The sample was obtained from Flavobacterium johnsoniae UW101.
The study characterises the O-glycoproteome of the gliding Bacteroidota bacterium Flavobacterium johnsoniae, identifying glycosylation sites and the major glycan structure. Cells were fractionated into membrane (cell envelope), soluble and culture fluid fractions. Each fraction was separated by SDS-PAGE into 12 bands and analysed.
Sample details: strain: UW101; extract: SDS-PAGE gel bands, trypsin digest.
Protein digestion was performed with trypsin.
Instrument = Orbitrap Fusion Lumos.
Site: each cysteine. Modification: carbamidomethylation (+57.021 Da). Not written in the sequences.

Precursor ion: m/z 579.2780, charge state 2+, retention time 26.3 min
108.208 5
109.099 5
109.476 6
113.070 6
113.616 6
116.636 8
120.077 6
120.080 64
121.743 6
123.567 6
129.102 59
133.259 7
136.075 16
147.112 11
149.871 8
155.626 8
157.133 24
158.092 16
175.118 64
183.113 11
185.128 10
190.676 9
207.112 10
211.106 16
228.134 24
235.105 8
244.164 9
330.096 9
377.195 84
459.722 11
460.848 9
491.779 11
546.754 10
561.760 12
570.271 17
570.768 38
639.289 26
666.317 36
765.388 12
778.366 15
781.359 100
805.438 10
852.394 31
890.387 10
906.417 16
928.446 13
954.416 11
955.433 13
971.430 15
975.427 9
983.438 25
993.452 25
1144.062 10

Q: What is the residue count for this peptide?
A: It contains 9 residues.

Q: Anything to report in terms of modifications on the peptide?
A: None.

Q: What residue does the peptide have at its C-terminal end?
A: The residue is arginine (R).

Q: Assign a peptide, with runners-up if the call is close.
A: FSQRFDAMR - very high, 99%

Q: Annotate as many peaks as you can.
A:
120.080,immonium F
158.092,y1-NH3+
175.118,y1+
207.112,a2+
235.105,b2+
377.195,y3+
570.271,parent-H2O++
570.768,parent-NH3++
639.289,y5+
778.366,y6-NH3+
781.359,b6+
852.394,b7+
906.417,y7-NH3+
983.438,b8+
993.452,y8-NH3+

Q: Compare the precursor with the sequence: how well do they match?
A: Expected m/z 579.2797; deviation -2.9 ppm.

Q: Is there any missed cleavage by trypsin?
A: 1, located after R4.